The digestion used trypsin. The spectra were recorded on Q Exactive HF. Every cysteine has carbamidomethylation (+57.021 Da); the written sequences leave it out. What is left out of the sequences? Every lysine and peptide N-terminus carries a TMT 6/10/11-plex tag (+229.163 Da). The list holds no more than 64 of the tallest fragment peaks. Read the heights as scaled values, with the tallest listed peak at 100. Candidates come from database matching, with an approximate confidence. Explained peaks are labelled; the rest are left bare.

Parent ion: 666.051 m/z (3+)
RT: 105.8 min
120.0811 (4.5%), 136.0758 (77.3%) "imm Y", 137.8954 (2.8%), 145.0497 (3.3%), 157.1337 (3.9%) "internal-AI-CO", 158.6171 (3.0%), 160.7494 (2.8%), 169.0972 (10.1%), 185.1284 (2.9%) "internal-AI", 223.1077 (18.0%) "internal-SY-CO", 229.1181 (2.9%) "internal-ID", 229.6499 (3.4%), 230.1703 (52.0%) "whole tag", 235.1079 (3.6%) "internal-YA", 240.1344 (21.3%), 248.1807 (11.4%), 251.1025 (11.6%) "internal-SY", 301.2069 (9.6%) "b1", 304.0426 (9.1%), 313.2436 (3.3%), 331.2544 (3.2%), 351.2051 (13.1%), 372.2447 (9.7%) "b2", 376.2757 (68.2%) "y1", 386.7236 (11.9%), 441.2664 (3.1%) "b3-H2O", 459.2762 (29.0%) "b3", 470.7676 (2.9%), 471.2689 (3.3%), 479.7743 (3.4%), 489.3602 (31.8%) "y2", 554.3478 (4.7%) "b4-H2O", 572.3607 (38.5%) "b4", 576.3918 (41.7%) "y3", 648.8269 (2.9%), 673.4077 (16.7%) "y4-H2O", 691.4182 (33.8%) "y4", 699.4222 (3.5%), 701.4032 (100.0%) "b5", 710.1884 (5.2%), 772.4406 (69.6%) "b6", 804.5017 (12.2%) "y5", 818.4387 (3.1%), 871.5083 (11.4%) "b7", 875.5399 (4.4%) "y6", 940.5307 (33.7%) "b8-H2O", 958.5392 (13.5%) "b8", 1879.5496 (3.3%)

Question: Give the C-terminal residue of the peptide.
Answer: K (lysine).

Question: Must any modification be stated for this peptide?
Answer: No, there is none to report.

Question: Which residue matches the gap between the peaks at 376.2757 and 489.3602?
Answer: A difference of 113.0845 is observed; it matches leucine or isoleucine (L/I), residue mass 113.0841.

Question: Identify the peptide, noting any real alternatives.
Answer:
- AASLEAVSYAIDSLK (99%)

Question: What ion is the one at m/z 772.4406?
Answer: The peak at m/z 772.4406 is assigned to b6, which represents the first 6 residues (AASLEA), charge 1+.